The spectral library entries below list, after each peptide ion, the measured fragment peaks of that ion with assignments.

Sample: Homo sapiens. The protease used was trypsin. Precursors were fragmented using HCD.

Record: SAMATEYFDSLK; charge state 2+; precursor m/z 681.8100
110.072=60
120.082=301 = imm F
127.087=53
129.103=999 = y1-H2O
130.087=123 = y1-NH3
131.082=430 = a2
133.087=123
134.443=54
136.076=617 = imm Y
147.113=363 = y1
155.082=112
155.983=65
158.470=65
159.077=601 = b2
159.089=65
167.056=197
175.090=157 = internal AM-CO
175.119=85
183.150=136
187.563=73
203.086=90 = internal AM
211.144=79
221.086=71
225.044=190
230.151=132
239.096=495
245.096=149
290.117=460 = b3
299.062=327
347.228=110 = y3
444.187=109 = b5-H2O
485.467=84
609.327=159 = y5
768.511=97
772.386=340 = y6
901.446=193
1002.480=674 = y8
1073.518=515 = y9
1096.541=125
1205.548=178
Confidence in the match: fairly confident, 90%

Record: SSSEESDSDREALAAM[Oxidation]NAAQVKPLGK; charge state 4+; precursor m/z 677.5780
187.108=168 = y2-NH3
189.087=307 = internal SE-CO
199.072=216 = internal SE-H2O
204.135=200 = y2
217.082=363 = internal SE
244.093=327 = b3-H2O
328.114=160
333.123=158 = internal AM[Oxidation]N
414.271=867 = y4
542.366=356 = y5
584.275=162
586.827=191 = y11++
622.345=327 = y12++
629.558=147
629.811=209
630.060=188
641.435=279 = y6
642.034=149
657.861=321 = y13++
658.374=189
673.325=215 = p-NH3++++
701.361=174
705.113=206
709.042=154
730.038=435 = y21+++
730.375=645 = y21+++ 13C
752.055=162
767.385=183
769.495=372 = y7
773.055=652 = y22+++
810.396=176
816.071=335 = y23+++
823.745=224
839.410=201
840.533=999 = y8
845.079=777 = y24+++
874.407=176
911.567=243 = y9
1025.610=405 = y10
1290.549=151
Confidence in the match: confident, 99%

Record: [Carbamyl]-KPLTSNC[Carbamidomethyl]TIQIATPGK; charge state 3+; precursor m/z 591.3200
110.072=164
120.081=252
129.103=999 = y1-H2O
130.087=127 = y1-NH3
133.043=143 = imm C(cam)
147.113=226 = y1
155.082=298
157.098=122
159.092=68
172.108=71 = b1
175.119=67
183.150=69
204.136=80 = y2
214.119=373
242.150=141 = b4++
251.151=59 = b2-H2O
272.172=431
301.188=759 = y3
312.193=63 = internal PLT
402.235=180 = y4
405.161=77
455.264=66 = y5-H2O
473.273=161 = y5
582.290=104
586.359=170 = y6
665.327=59
677.325=90
696.407=61 = y7-H2O
697.405=153
712.379=63
714.415=276 = y7
756.320=65
776.401=59 = b14-NH3++
827.498=68 = y8
853.453=229
875.476=71
923.465=104
927.441=62 = b8-H2O
945.427=78
947.453=89
Confidence in the match: confident, 99%